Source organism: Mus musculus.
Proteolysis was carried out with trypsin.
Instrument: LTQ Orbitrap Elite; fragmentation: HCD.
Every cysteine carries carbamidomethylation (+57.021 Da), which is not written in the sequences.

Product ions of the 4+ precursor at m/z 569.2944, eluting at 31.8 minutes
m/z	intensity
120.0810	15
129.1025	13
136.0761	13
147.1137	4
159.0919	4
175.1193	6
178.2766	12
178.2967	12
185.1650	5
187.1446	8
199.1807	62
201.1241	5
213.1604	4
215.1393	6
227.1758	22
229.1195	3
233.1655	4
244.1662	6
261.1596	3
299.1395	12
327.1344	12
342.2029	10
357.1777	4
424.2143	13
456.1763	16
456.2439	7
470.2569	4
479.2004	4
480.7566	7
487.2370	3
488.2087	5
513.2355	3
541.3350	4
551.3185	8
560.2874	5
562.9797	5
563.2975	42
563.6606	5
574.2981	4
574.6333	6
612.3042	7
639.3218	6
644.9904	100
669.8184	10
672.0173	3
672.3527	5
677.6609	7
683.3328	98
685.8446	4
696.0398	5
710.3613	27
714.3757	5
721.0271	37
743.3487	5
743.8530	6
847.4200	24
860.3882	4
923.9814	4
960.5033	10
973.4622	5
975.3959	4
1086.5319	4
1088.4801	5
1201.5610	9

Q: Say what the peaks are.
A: 120.08: Imm-F, 136.08: Imm-Y, 175.12: y(1), 187.14: internal TI-CO, 199.18: a(2), 201.12: internal LD-CO, 215.14: internal TI, 227.18: b(2), 229.12: internal LD, 342.20: b(3), 424.21: y(6)(2+), 480.76: y(7)(2+), 563.30: y(4), 574.30: y(13)(3+), 574.63: y(13)(3+)+i, 644.99: y(15)(3+), 683.33: y(16)(3+), 710.36: y(5), 714.38: b(12)(2+), 721.03: y(17)(3+), 847.42: y(6), 960.50: y(7), 1201.56: b(10)

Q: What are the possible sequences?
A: LLDPDRMMQTILHFPQYR
Reliability: very high

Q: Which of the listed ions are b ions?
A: b2, b3, b10 and b12.

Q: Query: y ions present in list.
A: y1, y4, y5, y6, y7, y13, y15, y16 and y17.